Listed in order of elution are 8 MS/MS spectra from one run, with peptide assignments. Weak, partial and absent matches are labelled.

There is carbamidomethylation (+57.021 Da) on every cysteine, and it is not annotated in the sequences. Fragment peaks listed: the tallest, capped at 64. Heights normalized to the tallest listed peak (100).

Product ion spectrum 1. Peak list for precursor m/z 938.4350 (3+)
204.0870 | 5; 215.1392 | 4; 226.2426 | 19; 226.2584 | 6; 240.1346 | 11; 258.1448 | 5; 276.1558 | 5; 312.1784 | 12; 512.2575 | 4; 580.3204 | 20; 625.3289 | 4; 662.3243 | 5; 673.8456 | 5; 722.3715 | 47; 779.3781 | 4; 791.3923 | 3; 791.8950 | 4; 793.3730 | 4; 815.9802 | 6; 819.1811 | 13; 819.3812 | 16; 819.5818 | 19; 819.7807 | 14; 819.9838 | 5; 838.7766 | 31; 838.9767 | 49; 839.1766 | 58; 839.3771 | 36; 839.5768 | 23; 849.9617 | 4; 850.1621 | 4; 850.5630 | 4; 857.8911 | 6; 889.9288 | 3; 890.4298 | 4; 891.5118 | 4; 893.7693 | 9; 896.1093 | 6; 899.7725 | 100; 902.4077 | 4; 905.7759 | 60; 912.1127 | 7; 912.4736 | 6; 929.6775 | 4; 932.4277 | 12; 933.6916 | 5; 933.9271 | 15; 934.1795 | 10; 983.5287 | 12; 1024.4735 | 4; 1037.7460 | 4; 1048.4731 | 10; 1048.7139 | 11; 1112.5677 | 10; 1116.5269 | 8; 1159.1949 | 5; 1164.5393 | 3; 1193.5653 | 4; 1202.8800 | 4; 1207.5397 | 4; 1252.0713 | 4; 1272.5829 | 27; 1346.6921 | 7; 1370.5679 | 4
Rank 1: IRDQQEATSSSS(+79.97)PPHEASSLLAEHR [uncertain]; alternatively IRDQQEATSSS(+79.97)SPPHEASSLLAEHR [outside chance]
Too few site-determining ions to place the modification firmly.
Identified fragments for the leading candidate:
204.0870 | 5 unassigned; 215.1392 | 4 unassigned; 226.2426 | 19 unassigned; 226.2584 | 6 unassigned; 240.1346 | 11 unassigned; 258.1448 | 5 unassigned; 276.1558 | 5 unassigned; 312.1784 | 12 y2; 512.2575 | 4 y4; 580.3204 | 20 unassigned; 625.3289 | 4 y11^2; 662.3243 | 5 unassigned; 673.8456 | 5 y12^2; 722.3715 | 47 y13^2; 779.3781 | 4 unassigned; 791.3923 | 3 unassigned; 791.8950 | 4 unassigned; 793.3730 | 4 unassigned; 815.9802 | 6 unassigned; 819.1811 | 13 unassigned; 819.3812 | 16 unassigned; 819.5818 | 19 unassigned; 819.7807 | 14 unassigned; 819.9838 | 5 unassigned; 838.7766 | 31 unassigned; 838.9767 | 49 unassigned; 839.1766 | 58 unassigned; 839.3771 | 36 unassigned; 839.5768 | 23 unassigned; 849.9617 | 4 unassigned; 850.1621 | 4 unassigned; 850.5630 | 4 unassigned; 857.8911 | 6 unassigned; 889.9288 | 3 unassigned; 890.4298 | 4 unassigned; 891.5118 | 4 unassigned; 893.7693 | 9 unassigned; 896.1093 | 6 unassigned; 899.7725 | 100 unassigned; 902.4077 | 4 b17-98^2; 905.7759 | 60 p-98^3; 912.1127 | 7 unassigned; 912.4736 | 6 unassigned; 929.6775 | 4 unassigned; 932.4277 | 12 p-18^3; 933.6916 | 5 unassigned; 933.9271 | 15 unassigned; 934.1795 | 10 unassigned; 983.5287 | 12 y9; 1024.4735 | 4 unassigned; 1037.7460 | 4 unassigned; 1048.4731 | 10 unassigned; 1048.7139 | 11 unassigned; 1112.5677 | 10 y10; 1116.5269 | 8 b10; 1159.1949 | 5 unassigned; 1164.5393 | 3 unassigned; 1193.5653 | 4 unassigned; 1202.8800 | 4 unassigned; 1207.5397 | 4 unassigned; 1252.0713 | 4 unassigned; 1272.5829 | 27 b12-98; 1346.6921 | 7 y12; 1370.5679 | 4 b12

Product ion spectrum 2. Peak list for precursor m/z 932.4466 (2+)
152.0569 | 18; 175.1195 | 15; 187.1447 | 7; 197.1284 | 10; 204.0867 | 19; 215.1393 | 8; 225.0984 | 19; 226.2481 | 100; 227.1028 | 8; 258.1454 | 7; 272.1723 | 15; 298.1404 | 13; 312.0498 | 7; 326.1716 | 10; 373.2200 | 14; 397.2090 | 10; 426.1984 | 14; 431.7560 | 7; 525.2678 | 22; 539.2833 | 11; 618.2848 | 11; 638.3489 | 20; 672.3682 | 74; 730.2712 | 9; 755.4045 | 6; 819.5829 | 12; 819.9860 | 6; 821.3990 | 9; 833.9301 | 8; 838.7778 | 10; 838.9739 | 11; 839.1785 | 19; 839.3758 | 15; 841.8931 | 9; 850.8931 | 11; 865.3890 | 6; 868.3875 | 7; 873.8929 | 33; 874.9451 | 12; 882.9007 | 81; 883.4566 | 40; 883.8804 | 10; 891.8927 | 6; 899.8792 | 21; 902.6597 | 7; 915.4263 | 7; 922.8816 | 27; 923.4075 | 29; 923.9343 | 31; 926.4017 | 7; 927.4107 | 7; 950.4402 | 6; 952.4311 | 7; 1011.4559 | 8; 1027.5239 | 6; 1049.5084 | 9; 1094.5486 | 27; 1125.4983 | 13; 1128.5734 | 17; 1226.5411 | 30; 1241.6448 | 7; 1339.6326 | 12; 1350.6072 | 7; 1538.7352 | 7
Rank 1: VPEAQITNSAT(+79.97)PTTTPR [probable]; alternatively VPEAQITNS(+79.97)ATPTTTPR [outside chance]
Too few site-determining ions to place the modification firmly.
Mods: phosphorylation on T11 | Precursor error: +0.6 ppm
Identified fragments for the leading candidate:
152.0569 | 18 unassigned; 175.1195 | 15 y1; 187.1447 | 7 IT-28 internal; 197.1284 | 10 b2; 204.0867 | 19 unassigned; 215.1393 | 8 IT internal; 225.0984 | 19 unassigned; 226.2481 | 100 unassigned; 227.1028 | 8 PE internal; 258.1454 | 7 unassigned; 272.1723 | 15 y2; 298.1404 | 13 PEA internal; 312.0498 | 7 unassigned; 326.1716 | 10 b3; 373.2200 | 14 y3; 397.2090 | 10 b4; 426.1984 | 14 PEAQ internal; 431.7560 | 7 unassigned; 525.2678 | 22 b5; 539.2833 | 11 PEAQI internal; 618.2848 | 11 unassigned; 638.3489 | 20 b6; 672.3682 | 74 y6; 730.2712 | 9 unassigned; 755.4045 | 6 y7-98; 819.5829 | 12 unassigned; 819.9860 | 6 unassigned; 821.3990 | 9 unassigned; 833.9301 | 8 y16-98^2; 838.7778 | 10 unassigned; 838.9739 | 11 unassigned; 839.1785 | 19 unassigned; 839.3758 | 15 unassigned; 841.8931 | 9 unassigned; 850.8931 | 11 unassigned; 865.3890 | 6 unassigned; 868.3875 | 7 unassigned; 873.8929 | 33 unassigned; 874.9451 | 12 unassigned; 882.9007 | 81 unassigned; 883.4566 | 40 p-98^2; 883.8804 | 10 unassigned; 891.8927 | 6 unassigned; 899.8792 | 21 unassigned; 902.6597 | 7 unassigned; 915.4263 | 7 unassigned; 922.8816 | 27 unassigned; 923.4075 | 29 unassigned; 923.9343 | 31 p-17^2; 926.4017 | 7 unassigned; 927.4107 | 7 unassigned; 950.4402 | 6 unassigned; 952.4311 | 7 unassigned; 1011.4559 | 8 y9; 1027.5239 | 6 y10-98; 1049.5084 | 9 unassigned; 1094.5486 | 27 b11-98; 1125.4983 | 13 y10; 1128.5734 | 17 y11-98; 1226.5411 | 30 y11; 1241.6448 | 7 y12-98; 1339.6326 | 12 y12; 1350.6072 | 7 unassigned; 1538.7352 | 7 y14

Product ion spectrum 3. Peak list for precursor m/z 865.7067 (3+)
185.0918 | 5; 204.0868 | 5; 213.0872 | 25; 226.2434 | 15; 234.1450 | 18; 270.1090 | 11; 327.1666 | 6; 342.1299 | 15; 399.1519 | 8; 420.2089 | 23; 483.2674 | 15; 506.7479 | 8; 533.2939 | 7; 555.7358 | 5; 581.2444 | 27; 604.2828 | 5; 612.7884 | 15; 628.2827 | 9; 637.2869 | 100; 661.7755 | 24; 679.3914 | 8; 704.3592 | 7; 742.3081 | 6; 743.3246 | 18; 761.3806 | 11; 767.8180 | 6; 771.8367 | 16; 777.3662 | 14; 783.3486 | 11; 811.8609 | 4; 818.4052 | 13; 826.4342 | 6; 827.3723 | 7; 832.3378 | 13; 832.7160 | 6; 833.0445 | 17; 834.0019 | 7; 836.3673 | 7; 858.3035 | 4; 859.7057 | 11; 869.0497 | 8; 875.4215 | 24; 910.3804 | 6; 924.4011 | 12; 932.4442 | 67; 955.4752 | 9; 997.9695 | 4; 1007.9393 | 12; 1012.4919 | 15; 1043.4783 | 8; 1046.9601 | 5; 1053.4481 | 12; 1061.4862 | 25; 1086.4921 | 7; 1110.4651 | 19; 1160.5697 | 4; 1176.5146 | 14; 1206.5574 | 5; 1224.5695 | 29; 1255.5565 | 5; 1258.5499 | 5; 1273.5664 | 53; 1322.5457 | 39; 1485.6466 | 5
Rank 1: SGS(+79.97)LRPVM(+15.99)EGPDPDEGGGGGNIGESK [uncertain]; alternatively S(+79.97)GSLRPVM(+15.99)EGPDPDEGGGGGNIGESK [uncertain]
Too few site-determining ions to place the modification firmly.
Identified fragments for the leading candidate:
185.0918 | 5 PD-28 internal; 204.0868 | 5 unassigned; 213.0872 | 25 PD internal; 226.2434 | 15 unassigned; 234.1450 | 18 y2; 270.1090 | 11 GPD internal; 327.1666 | 6 b4-98; 342.1299 | 15 PDE internal; 399.1519 | 8 EGPD internal; 420.2089 | 23 y4; 483.2674 | 15 b5-98; 506.7479 | 8 b10-98^2; 533.2939 | 7 y5; 555.7358 | 5 b10^2; 581.2444 | 27 b5; 604.2828 | 5 unassigned; 612.7884 | 15 b12-98^2; 628.2827 | 9 y14-18^2; 637.2869 | 100 y14^2; 661.7755 | 24 b12^2; 679.3914 | 8 b7-98; 704.3592 | 7 y7; 742.3081 | 6 unassigned; 743.3246 | 18 y16^2; 761.3806 | 11 y8; 767.8180 | 6 b14^2; 771.8367 | 16 y17^2; 777.3662 | 14 b7; 783.3486 | 11 b15-98^2; 811.8609 | 4 b16-98^2; 818.4052 | 13 y9; 826.4342 | 6 unassigned; 827.3723 | 7 unassigned; 832.3378 | 13 b15^2; 832.7160 | 6 unassigned; 833.0445 | 17 p-98^3; 834.0019 | 7 unassigned; 836.3673 | 7 unassigned; 858.3035 | 4 unassigned; 859.7057 | 11 p-18^3; 869.0497 | 8 unassigned; 875.4215 | 24 y10; 910.3804 | 6 unassigned; 924.4011 | 12 b8; 932.4442 | 67 y11; 955.4752 | 9 b9-98; 997.9695 | 4 unassigned; 1007.9393 | 12 y21^2; 1012.4919 | 15 b10-98; 1043.4783 | 8 y12-18; 1046.9601 | 5 unassigned; 1053.4481 | 12 b9; 1061.4862 | 25 y12; 1086.4921 | 7 unassigned; 1110.4651 | 19 b10; 1160.5697 | 4 unassigned; 1176.5146 | 14 y13; 1206.5574 | 5 unassigned; 1224.5695 | 29 b12-98; 1255.5565 | 5 y14-18; 1258.5499 | 5 b12-64; 1273.5664 | 53 y14; 1322.5457 | 39 b12; 1485.6466 | 5 y16

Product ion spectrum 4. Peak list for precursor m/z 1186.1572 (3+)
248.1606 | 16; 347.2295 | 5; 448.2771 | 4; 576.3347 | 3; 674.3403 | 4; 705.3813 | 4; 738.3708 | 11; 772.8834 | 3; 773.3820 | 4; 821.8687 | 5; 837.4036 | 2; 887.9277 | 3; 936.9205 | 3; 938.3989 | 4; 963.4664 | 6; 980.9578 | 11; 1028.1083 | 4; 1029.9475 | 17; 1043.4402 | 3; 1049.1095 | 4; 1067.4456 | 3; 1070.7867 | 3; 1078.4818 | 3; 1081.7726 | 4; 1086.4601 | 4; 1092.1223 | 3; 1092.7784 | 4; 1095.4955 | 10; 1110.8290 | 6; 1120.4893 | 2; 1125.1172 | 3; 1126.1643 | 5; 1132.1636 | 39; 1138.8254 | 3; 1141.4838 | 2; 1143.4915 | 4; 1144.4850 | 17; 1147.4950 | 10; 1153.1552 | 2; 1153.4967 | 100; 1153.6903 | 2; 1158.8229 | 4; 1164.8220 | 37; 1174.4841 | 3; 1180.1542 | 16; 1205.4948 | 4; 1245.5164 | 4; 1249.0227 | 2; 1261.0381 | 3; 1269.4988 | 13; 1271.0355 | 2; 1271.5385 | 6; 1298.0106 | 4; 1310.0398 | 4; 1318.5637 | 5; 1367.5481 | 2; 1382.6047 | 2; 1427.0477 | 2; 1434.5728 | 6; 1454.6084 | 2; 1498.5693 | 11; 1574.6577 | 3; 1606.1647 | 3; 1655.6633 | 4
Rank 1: ALESM(+15.99)M(+15.99)KDESDGGDGETES(+79.97)QRLDEEEQTVTK [secure]
Mods: oxidation on M5, oxidation on M6 and phosphorylation on S19 | Precursor error: +3.0 ppm
Identified fragments:
248.1606 | 16 y2; 347.2295 | 5 y3; 448.2771 | 4 y4; 576.3347 | 3 y5; 674.3403 | 4 y11^2; 705.3813 | 4 y6; 738.3708 | 11 y12^2; 772.8834 | 3 y13-98^2; 773.3820 | 4 y13-98^2 13C; 821.8687 | 5 y13^2; 837.4036 | 2 y14-98^2; 887.9277 | 3 y15-98^2; 936.9205 | 3 y15^2; 938.3989 | 4 b8; 963.4664 | 6 y8; 980.9578 | 11 y17-98^2; 1028.1083 | 4 unassigned; 1029.9475 | 17 y17^2; 1043.4402 | 3 unassigned; 1049.1095 | 4 unassigned; 1067.4456 | 3 b9; 1070.7867 | 3 unassigned; 1078.4818 | 3 y9; 1081.7726 | 4 y28^3; 1086.4601 | 4 unassigned; 1092.1223 | 3 unassigned; 1092.7784 | 4 unassigned; 1095.4955 | 10 y20-98^2; 1110.8290 | 6 unassigned; 1120.4893 | 2 unassigned; 1125.1172 | 3 unassigned; 1126.1643 | 5 unassigned; 1132.1636 | 39 unassigned; 1138.8254 | 3 unassigned; 1141.4838 | 2 unassigned; 1143.4915 | 4 unassigned; 1144.4850 | 17 y20^2; 1147.4950 | 10 unassigned; 1153.1552 | 2 unassigned; 1153.4967 | 100 p-98^3; 1153.6903 | 2 unassigned; 1158.8229 | 4 unassigned; 1164.8220 | 37 p-64^3; 1174.4841 | 3 unassigned; 1180.1542 | 16 p-18^3; 1205.4948 | 4 b11-64; 1245.5164 | 4 y22^2; 1249.0227 | 2 unassigned; 1261.0381 | 3 y23-98^2; 1269.4988 | 13 b11; 1271.0355 | 2 unassigned; 1271.5385 | 6 unassigned; 1298.0106 | 4 unassigned; 1310.0398 | 4 y23^2; 1318.5637 | 5 y24-98^2; 1367.5481 | 2 y24^2; 1382.6047 | 2 y25-98^2; 1427.0477 | 2 unassigned; 1434.5728 | 6 b14-64; 1454.6084 | 2 unassigned; 1498.5693 | 11 b14; 1574.6577 | 3 unassigned; 1606.1647 | 3 b29-98^2; 1655.6633 | 4 unassigned

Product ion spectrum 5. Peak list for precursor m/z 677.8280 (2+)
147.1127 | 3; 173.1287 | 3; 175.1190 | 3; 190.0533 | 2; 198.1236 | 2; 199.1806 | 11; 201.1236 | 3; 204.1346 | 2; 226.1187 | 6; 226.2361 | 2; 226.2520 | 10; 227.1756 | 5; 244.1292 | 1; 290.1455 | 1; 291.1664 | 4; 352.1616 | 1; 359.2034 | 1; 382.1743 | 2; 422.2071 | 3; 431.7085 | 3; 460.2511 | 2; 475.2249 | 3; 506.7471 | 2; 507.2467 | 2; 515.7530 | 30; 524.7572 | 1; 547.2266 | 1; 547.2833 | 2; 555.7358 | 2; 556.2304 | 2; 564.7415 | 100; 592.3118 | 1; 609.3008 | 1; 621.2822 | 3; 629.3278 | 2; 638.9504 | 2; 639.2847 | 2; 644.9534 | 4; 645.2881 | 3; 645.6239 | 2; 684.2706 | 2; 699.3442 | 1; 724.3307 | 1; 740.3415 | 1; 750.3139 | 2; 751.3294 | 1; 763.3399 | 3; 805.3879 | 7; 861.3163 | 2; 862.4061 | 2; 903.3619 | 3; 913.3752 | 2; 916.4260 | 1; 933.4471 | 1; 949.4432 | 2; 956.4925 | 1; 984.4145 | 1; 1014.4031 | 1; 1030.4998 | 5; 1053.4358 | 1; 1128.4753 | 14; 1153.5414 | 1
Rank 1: LLPQGS(+79.97)SGIMSGK [uncertain]; alternatively LLPQGSS(+79.97)GIMSGK [outside chance]
Too few site-determining ions to place the modification firmly.
Identified fragments for the leading candidate:
147.1127 | 3 y1; 173.1287 | 3 unassigned; 175.1190 | 3 unassigned; 190.0533 | 2 unassigned; 198.1236 | 2 PQ-28 internal; 199.1806 | 11 a2; 201.1236 | 3 unassigned; 204.1346 | 2 y2; 226.1187 | 6 PQ internal; 226.2361 | 2 unassigned; 226.2520 | 10 unassigned; 227.1756 | 5 b2; 244.1292 | 1 unassigned; 290.1455 | 1 unassigned; 291.1664 | 4 y3; 352.1616 | 1 unassigned; 359.2034 | 1 unassigned; 382.1743 | 2 unassigned; 422.2071 | 3 y4; 431.7085 | 3 unassigned; 460.2511 | 2 unassigned; 475.2249 | 3 unassigned; 506.7471 | 2 unassigned; 507.2467 | 2 unassigned; 515.7530 | 30 y11-98^2; 524.7572 | 1 unassigned; 547.2266 | 1 unassigned; 547.2833 | 2 unassigned; 555.7358 | 2 y11-18^2; 556.2304 | 2 y11-17^2; 564.7415 | 100 y11^2; 592.3118 | 1 y6; 609.3008 | 1 unassigned; 621.2822 | 3 y12^2; 629.3278 | 2 unassigned; 638.9504 | 2 unassigned; 639.2847 | 2 unassigned; 644.9534 | 4 unassigned; 645.2881 | 3 unassigned; 645.6239 | 2 unassigned; 684.2706 | 2 unassigned; 699.3442 | 1 unassigned; 724.3307 | 1 unassigned; 740.3415 | 1 unassigned; 750.3139 | 2 unassigned; 751.3294 | 1 unassigned; 763.3399 | 3 b7; 805.3879 | 7 y9-98; 861.3163 | 2 unassigned; 862.4061 | 2 unassigned; 903.3619 | 3 y9; 913.3752 | 2 unassigned; 916.4260 | 1 b9-17; 933.4471 | 1 b9; 949.4432 | 2 unassigned; 956.4925 | 1 unassigned; 984.4145 | 1 unassigned; 1014.4031 | 1 y10-17; 1030.4998 | 5 y11-98; 1053.4358 | 1 unassigned; 1128.4753 | 14 y11; 1153.5414 | 1 unassigned

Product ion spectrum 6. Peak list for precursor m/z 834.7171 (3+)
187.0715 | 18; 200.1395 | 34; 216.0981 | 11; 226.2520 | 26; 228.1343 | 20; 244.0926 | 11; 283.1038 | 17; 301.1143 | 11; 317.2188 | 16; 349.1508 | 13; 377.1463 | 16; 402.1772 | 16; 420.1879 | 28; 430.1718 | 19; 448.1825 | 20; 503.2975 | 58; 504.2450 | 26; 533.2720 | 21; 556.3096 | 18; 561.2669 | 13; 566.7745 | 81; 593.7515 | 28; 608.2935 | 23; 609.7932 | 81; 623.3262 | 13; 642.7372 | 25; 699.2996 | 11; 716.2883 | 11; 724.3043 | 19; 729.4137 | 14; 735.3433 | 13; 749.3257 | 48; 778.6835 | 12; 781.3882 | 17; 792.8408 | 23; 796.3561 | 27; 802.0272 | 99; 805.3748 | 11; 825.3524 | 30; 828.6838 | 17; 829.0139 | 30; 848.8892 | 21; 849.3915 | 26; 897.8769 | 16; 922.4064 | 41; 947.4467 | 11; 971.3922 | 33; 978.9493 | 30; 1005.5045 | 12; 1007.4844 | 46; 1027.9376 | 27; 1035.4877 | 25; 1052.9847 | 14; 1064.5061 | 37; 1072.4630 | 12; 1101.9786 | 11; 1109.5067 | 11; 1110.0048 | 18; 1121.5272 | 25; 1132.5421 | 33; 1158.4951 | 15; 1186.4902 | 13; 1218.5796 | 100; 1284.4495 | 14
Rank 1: NITNLQSFSPST(+79.97)PPLTTSSNCR [favoured]; alternatively NITNLQSFSPS(+79.97)TPPLTTSSNCR [outside chance]
Too few site-determining ions to place the modification firmly.
Identified fragments for the leading candidate:
187.0715 | 18 unassigned; 200.1395 | 34 a2; 216.0981 | 11 unassigned; 226.2520 | 26 unassigned; 228.1343 | 20 b2; 244.0926 | 11 unassigned; 283.1038 | 17 unassigned; 301.1143 | 11 unassigned; 317.2188 | 16 unassigned; 349.1508 | 13 unassigned; 377.1463 | 16 unassigned; 402.1772 | 16 unassigned; 420.1879 | 28 unassigned; 430.1718 | 19 unassigned; 448.1825 | 20 unassigned; 503.2975 | 58 unassigned; 504.2450 | 26 unassigned; 533.2720 | 21 unassigned; 556.3096 | 18 b5; 561.2669 | 13 unassigned; 566.7745 | 81 y10^2; 593.7515 | 28 unassigned; 608.2935 | 23 y11-98^2; 609.7932 | 81 unassigned; 623.3262 | 13 unassigned; 642.7372 | 25 unassigned; 699.2996 | 11 unassigned; 716.2883 | 11 unassigned; 724.3043 | 19 y6; 729.4137 | 14 unassigned; 735.3433 | 13 unassigned; 749.3257 | 48 y13^2; 778.6835 | 12 unassigned; 781.3882 | 17 unassigned; 792.8408 | 23 y14^2; 796.3561 | 27 unassigned; 802.0272 | 99 unassigned; 805.3748 | 11 unassigned; 825.3524 | 30 y7; 828.6838 | 17 unassigned; 829.0139 | 30 unassigned; 848.8892 | 21 unassigned; 849.3915 | 26 unassigned; 897.8769 | 16 unassigned; 922.4064 | 41 unassigned; 947.4467 | 11 unassigned; 971.3922 | 33 unassigned; 978.9493 | 30 unassigned; 1005.5045 | 12 b9; 1007.4844 | 46 unassigned; 1027.9376 | 27 unassigned; 1035.4877 | 25 y9; 1052.9847 | 14 unassigned; 1064.5061 | 37 unassigned; 1072.4630 | 12 unassigned; 1101.9786 | 11 unassigned; 1109.5067 | 11 unassigned; 1110.0048 | 18 unassigned; 1121.5272 | 25 unassigned; 1132.5421 | 33 y10; 1158.4951 | 15 unassigned; 1186.4902 | 13 unassigned; 1218.5796 | 100 unassigned; 1284.4495 | 14 unassigned

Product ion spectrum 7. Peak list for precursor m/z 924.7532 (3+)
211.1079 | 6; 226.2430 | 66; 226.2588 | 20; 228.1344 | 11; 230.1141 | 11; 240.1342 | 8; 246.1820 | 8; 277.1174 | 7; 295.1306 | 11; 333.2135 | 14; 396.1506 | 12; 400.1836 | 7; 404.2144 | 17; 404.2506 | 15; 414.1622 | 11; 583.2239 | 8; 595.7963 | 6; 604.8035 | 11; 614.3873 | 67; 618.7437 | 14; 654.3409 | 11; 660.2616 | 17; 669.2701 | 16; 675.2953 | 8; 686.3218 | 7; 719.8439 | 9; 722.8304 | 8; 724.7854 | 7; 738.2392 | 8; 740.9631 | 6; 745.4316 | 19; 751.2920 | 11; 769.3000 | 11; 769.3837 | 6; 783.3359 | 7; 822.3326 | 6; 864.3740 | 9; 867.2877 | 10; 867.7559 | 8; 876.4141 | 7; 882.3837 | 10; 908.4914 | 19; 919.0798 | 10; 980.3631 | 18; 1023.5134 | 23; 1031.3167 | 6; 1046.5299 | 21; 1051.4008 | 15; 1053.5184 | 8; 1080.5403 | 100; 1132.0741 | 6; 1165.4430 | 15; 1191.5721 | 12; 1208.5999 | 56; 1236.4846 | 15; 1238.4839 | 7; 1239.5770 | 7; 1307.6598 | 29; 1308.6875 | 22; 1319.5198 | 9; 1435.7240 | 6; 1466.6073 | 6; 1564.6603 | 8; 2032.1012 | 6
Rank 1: AGDST(+79.97)PEELANATQVQGDYMPIASVK [favoured]; alternatively AGDS(+79.97)TPEELANATQVQGDYMPIASVK [outside chance]
Too few site-determining ions to place the modification firmly.
Identified fragments for the leading candidate:
211.1079 | 6 unassigned; 226.2430 | 66 unassigned; 226.2588 | 20 unassigned; 228.1344 | 11 QV internal; 230.1141 | 11 TQ internal; 240.1342 | 8 unassigned; 246.1820 | 8 y2; 277.1174 | 7 unassigned; 295.1306 | 11 unassigned; 333.2135 | 14 y3; 396.1506 | 12 unassigned; 400.1836 | 7 VQGD internal; 404.2144 | 17 unassigned; 404.2506 | 15 y4; 414.1622 | 11 b5-98; 583.2239 | 8 unassigned; 595.7963 | 6 y11-18^2; 604.8035 | 11 y11^2; 614.3873 | 67 y6; 618.7437 | 14 unassigned; 654.3409 | 11 y12^2; 660.2616 | 17 unassigned; 669.2701 | 16 unassigned; 675.2953 | 8 unassigned; 686.3218 | 7 unassigned; 719.8439 | 9 unassigned; 722.8304 | 8 unassigned; 724.7854 | 7 unassigned; 738.2392 | 8 b7; 740.9631 | 6 unassigned; 745.4316 | 19 y7; 751.2920 | 11 unassigned; 769.3000 | 11 b8-98; 769.3837 | 6 unassigned; 783.3359 | 7 unassigned; 822.3326 | 6 unassigned; 864.3740 | 9 unassigned; 867.2877 | 10 unassigned; 867.7559 | 8 unassigned; 876.4141 | 7 unassigned; 882.3837 | 10 b9-98; 908.4914 | 19 y8; 919.0798 | 10 p-17^3; 980.3631 | 18 b9; 1023.5134 | 23 y9; 1031.3167 | 6 unassigned; 1046.5299 | 21 unassigned; 1051.4008 | 15 b10; 1053.5184 | 8 unassigned; 1080.5403 | 100 y10; 1132.0741 | 6 unassigned; 1165.4430 | 15 b11; 1191.5721 | 12 y11-17; 1208.5999 | 56 y11; 1236.4846 | 15 b12; 1238.4839 | 7 unassigned; 1239.5770 | 7 unassigned; 1307.6598 | 29 y12; 1308.6875 | 22 unassigned; 1319.5198 | 9 b13-18; 1435.7240 | 6 y13; 1466.6073 | 6 unassigned; 1564.6603 | 8 b15; 2032.1012 | 6 unassigned

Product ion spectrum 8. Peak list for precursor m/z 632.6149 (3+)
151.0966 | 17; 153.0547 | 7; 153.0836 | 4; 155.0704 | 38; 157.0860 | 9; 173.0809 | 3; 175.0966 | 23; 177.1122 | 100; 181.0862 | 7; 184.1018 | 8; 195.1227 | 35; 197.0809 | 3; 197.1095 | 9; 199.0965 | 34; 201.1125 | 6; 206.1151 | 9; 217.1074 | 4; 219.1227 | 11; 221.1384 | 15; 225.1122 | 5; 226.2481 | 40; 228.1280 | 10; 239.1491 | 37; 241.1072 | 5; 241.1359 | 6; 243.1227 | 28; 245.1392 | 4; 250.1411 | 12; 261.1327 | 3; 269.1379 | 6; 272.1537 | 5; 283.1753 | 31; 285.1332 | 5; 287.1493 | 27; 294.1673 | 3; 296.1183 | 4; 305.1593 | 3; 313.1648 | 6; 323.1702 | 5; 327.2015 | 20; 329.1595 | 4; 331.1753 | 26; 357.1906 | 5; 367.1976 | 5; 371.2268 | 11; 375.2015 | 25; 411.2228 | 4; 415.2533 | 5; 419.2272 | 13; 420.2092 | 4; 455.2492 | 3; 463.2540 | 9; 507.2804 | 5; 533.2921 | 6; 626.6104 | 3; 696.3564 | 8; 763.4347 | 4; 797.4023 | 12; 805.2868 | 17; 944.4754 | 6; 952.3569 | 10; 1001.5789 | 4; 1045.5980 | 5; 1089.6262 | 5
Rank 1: (-17.03)-QRSS(+79.97)PADFFTYLASDK [favoured]; alternatively (-17.03)-QRS(+79.97)SPADFFTYLASDK [outside chance]
Too few site-determining ions to place the modification firmly.
Identified fragments for the leading candidate:
151.0966 | 17 unassigned; 153.0547 | 7 unassigned; 153.0836 | 4 unassigned; 155.0704 | 38 unassigned; 157.0860 | 9 unassigned; 173.0809 | 3 unassigned; 175.0966 | 23 unassigned; 177.1122 | 100 unassigned; 181.0862 | 7 unassigned; 184.1018 | 8 unassigned; 195.1227 | 35 unassigned; 197.0809 | 3 unassigned; 197.1095 | 9 unassigned; 199.0965 | 34 unassigned; 201.1125 | 6 unassigned; 206.1151 | 9 unassigned; 217.1074 | 4 unassigned; 219.1227 | 11 unassigned; 221.1384 | 15 unassigned; 225.1122 | 5 unassigned; 226.2481 | 40 unassigned; 228.1280 | 10 unassigned; 239.1491 | 37 unassigned; 241.1072 | 5 unassigned; 241.1359 | 6 unassigned; 243.1227 | 28 unassigned; 245.1392 | 4 unassigned; 250.1411 | 12 unassigned; 261.1327 | 3 unassigned; 269.1379 | 6 unassigned; 272.1537 | 5 unassigned; 283.1753 | 31 unassigned; 285.1332 | 5 unassigned; 287.1493 | 27 unassigned; 294.1673 | 3 unassigned; 296.1183 | 4 unassigned; 305.1593 | 3 unassigned; 313.1648 | 6 unassigned; 323.1702 | 5 unassigned; 327.2015 | 20 unassigned; 329.1595 | 4 unassigned; 331.1753 | 26 unassigned; 357.1906 | 5 unassigned; 367.1976 | 5 unassigned; 371.2268 | 11 unassigned; 375.2015 | 25 unassigned; 411.2228 | 4 unassigned; 415.2533 | 5 unassigned; 419.2272 | 13 unassigned; 420.2092 | 4 y4; 455.2492 | 3 unassigned; 463.2540 | 9 unassigned; 507.2804 | 5 unassigned; 533.2921 | 6 y5; 626.6104 | 3 p-18^3; 696.3564 | 8 y6; 763.4347 | 4 unassigned; 797.4023 | 12 y7; 805.2868 | 17 b7; 944.4754 | 6 y8; 952.3569 | 10 b8; 1001.5789 | 4 unassigned; 1045.5980 | 5 unassigned; 1089.6262 | 5 unassigned

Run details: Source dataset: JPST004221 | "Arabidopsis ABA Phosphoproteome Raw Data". The sample material stems from Arabidopsis thaliana. The proteins had been digested by trypsin. The measurements used Q Exactive as the mass spectrometer and HCD for fragmentation.